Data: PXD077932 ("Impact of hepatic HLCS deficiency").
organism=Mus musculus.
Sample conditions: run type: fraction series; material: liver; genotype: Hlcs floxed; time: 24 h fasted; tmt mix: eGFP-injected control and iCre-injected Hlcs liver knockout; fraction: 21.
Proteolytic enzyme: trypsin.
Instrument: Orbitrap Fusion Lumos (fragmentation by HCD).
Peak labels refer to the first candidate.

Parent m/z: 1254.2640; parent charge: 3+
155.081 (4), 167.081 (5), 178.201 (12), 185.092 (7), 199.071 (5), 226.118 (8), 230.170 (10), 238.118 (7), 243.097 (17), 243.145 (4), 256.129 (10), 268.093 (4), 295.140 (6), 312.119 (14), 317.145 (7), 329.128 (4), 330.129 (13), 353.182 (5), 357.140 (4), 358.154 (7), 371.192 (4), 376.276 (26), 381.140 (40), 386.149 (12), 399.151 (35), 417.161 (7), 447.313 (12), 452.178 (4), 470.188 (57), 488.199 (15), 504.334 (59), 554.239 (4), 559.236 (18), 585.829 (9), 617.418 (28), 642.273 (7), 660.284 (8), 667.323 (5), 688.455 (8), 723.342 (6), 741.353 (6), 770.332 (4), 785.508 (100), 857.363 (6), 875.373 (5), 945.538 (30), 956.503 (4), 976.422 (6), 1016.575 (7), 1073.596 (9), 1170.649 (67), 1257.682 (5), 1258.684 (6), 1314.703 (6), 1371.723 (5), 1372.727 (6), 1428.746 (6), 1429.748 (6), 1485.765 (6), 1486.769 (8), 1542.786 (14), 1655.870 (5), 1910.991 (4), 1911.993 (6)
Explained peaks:
ion	m/z
y_1+ +K(tmt)	376.28
y_2+ +A	447.31
y_3+ +G	504.33
y_4+ +L	617.42
y_5+ +A	688.46
y_6+ +P	785.51
y_7+ +C(cam)	945.54
y_8+ +A	1016.58
y_9+ +G	1073.60
y_10+ +P	1170.65
y_10++	585.83
y_11+ +S	1257.68
y_12+ +G	1314.70
y_13+ +G	1371.72
y_14+ +G	1428.75
y_15+ +G	1485.77
y_16+ +G	1542.79
y_17+ +L	1655.87
y_20+ +PSA	1910.99
b_2+ +(ac)-AE	243.10
b_3+ +S	330.13
b_4+ +S	417.16
b_5+ +A	488.20
b_6+ +A	559.24
b_7+ +T	660.28
b_9+ +QS	875.37
b_3-H2O+	312.12
b_4-H2O+	399.15
b_5-H2O+	470.19
b_7-H2O+	642.27
b_8-H2O+	770.33
b_9-H2O+	857.36
internal-PG	155.08
internal-SP-H2O	167.08
internal-SP	185.09
internal-PGA	226.12
internal-PSA-H2O	238.12
internal-PSA	256.13
internal-TQS	317.15
internal-AC(cam)P	329.13
internal-SPSV	371.19
internal-PGAC(cam)	386.15
internal-PGAC(cam)PA	554.24
whole tag	230.17
y_11+ M+1	1258.68
y_13+ M+1	1372.73
y_14+ M+1	1429.75
y_15+ M+1	1486.77
y_20+ M+1	1911.99
Peptide call: (ac)-AESSAATQSPSVSSSSSGAEPSALGGGGGSPGAC(cam)PALGAK(tmt) (very high, 99%)
Modifications: acetylation on the N-terminus, carbamidomethylation on C34 and a TMT 6/10/11-plex tag on K40
Backbone bonds with an ion: 25 of 39
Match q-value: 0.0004
Protein's organism: Mus musculus
Precursor neutral mass: 3759.770 Da